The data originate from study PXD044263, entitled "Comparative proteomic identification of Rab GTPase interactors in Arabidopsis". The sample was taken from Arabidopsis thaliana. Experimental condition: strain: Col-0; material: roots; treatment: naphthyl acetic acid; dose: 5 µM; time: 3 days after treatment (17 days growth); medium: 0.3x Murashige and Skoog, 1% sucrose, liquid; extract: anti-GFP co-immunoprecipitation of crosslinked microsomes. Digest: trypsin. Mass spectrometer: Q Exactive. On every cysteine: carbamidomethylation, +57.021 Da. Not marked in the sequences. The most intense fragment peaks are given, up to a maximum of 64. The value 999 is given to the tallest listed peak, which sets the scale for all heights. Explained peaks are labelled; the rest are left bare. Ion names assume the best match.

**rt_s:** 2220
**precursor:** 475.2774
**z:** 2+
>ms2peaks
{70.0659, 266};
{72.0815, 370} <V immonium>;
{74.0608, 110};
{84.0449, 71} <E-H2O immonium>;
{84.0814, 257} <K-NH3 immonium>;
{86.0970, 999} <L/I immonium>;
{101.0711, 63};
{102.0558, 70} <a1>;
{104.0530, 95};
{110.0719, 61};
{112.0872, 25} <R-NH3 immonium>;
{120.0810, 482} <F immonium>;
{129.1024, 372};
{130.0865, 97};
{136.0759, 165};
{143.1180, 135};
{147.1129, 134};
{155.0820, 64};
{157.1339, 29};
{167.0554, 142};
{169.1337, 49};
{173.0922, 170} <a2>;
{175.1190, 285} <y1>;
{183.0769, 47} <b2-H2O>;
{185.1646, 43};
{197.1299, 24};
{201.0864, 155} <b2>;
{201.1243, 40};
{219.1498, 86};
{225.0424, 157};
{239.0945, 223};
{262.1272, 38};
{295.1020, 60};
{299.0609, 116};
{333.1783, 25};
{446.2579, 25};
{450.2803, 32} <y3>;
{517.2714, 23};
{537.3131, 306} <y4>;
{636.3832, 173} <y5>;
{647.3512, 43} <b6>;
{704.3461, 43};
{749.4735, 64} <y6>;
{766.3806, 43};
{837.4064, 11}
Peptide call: EALVSFKR
Conf.: near certain
Modifications: none
Monoisotopic mass: 948.5393 Da
Explained intensity: 56%
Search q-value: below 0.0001
Measured neutral mass: 948.540 Da